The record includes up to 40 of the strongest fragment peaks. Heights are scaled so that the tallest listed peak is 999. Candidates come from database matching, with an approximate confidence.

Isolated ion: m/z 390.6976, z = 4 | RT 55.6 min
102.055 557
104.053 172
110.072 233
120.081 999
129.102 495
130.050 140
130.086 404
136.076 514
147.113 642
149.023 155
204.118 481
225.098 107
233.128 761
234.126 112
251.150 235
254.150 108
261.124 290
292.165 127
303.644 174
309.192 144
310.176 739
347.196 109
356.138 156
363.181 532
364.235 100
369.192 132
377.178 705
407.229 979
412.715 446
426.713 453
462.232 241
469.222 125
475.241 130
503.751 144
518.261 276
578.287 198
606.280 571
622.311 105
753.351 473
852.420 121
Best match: MSHLHFVATEPYK 99%
Modifications: none | Chemical formula: C72H106N18O19S | Theoretical neutral mass: 1558.7602 Da | Precursor error: +0.7 ppm | Explained intensity: 85% | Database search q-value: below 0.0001 | Protein match: UDP-N-acetyl-D-glucosamine 2-epimerase, UDP-hydrolysing (neuC, A0AAI8MMK9) | Location: 146-158 | Neutral mass: 1558.761 Da
Fragment annotation: [(102.055, "imm E"), (104.053, "imm M"), (110.072, "imm H"), (120.081, "imm F"), (129.102, "y1-H2O"), (130.086, "y1-NH3"), (136.076, "imm Y"), (147.113, "y1"), (204.118, "y3^2"), (225.098, "int. SH"), (233.128, "int. PY-CO"), (251.150, "int. HL"), (261.124, "int. PY"), (292.165, "y2-H2O"), (303.644, "b5^2"), (310.176, "y2"), (356.138, "b3"), (377.178, "b6^2"), (407.229, "y3"), (426.713, "b7^2"), (462.232, "b8^2"), (469.222, "b4"), (475.241, "int. SHLH"), (503.751, "b9-H2O^2"), (518.261, "y4-H2O"), (578.287, "a5"), (606.280, "b5"), (753.351, "b6"), (852.420, "b7")]

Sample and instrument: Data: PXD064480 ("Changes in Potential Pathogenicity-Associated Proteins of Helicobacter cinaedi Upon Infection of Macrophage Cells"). The specimen is from Helicobacter cinaedi CCUG 18818 = ATCC BAA-847. Sample conditions: strain: ATCC BAA-847. Enzymatic digestion was performed using trypsin. Tandem mass spectra were obtained on Q Exactive HF.